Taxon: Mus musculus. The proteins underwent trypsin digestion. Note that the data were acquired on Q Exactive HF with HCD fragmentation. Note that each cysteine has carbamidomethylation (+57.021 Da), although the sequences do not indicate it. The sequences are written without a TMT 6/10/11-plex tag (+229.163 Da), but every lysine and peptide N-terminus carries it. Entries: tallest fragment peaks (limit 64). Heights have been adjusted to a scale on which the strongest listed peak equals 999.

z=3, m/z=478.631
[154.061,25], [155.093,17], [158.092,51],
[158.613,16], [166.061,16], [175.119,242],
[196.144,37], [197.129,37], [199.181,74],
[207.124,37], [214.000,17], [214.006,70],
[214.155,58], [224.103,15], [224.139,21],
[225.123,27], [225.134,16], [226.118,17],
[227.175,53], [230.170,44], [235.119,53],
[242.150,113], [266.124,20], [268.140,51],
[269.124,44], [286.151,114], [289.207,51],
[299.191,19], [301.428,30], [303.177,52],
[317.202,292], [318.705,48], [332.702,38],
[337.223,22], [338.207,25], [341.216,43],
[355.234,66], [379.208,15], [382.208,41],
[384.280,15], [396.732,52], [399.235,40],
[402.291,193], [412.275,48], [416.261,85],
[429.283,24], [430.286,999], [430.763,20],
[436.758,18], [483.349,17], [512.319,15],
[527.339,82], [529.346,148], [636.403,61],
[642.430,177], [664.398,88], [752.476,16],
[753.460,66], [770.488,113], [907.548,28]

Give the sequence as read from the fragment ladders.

For precursor m/z 478.631 and charge 3+: neutral mass 1432.871 Da.

y series, C-terminal end first, starting from the mass of water plus a proton (19.018):
y1 175.119: +156.101 = R
y2 303.177: +128.058 = Q
y3 416.261: +113.084 = L/I
y4 529.346: +113.085 = L/I
y5 642.430: +113.084 = L/I
y6 770.488: +128.058 = Q
y7 907.548: +137.060 = H
From the final y ion to the whole peptide (MH+): 526.33 = an unread stretch

The b-ion series, read from the N-terminus, with a start of 1.007 (one proton):
b1 317.202: +316.195 = S with the terminal +229.16
b2 430.286: +113.084 = L/I
b3 527.339: +97.053 = P
b4 664.398: +137.059 = H

The match is the peptide SLPHQLLLQR. Its calculated mass is 1432.872 Da. Telling L from I takes more than these masses.

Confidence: 0.99
Peak assignments:
| m/z | ion |
|---|---|
| 175.119 | y1 |
| 303.177 | y2 |
| 416.261 | y3 |
| 529.346 | y4 |
| 642.430 | y5 |
| 770.488 | y6 |
| 907.548 | y7 |
| 317.202 | b1 |
| 430.286 | b2 |
| 527.339 | b3 |
| 664.398 | b4 |
| 332.702 | b4++ |
| 396.732 | b5++ |
| 158.092 | y1-NH3 |
| 286.151 | y2-NH3 |
| 399.235 | y3-NH3 |
| 512.319 | y4-NH3 |
| 753.460 | y6-NH3 |
| 412.275 | b2-H2O |
| 289.207 | a1 |
| 402.291 | a2 |
| 636.403 | a4 |
| 199.181 | int LL-CO |
| 207.124 | int PH-CO |
| 214.155 | int QL-CO |
| 227.175 | int LL |
| 235.119 | int PH |
| 242.150 | int QL |
| 266.124 | int HQ |
| 355.234 | int QLL |
| 379.208 | int HQL |
| 230.170 | intact tag |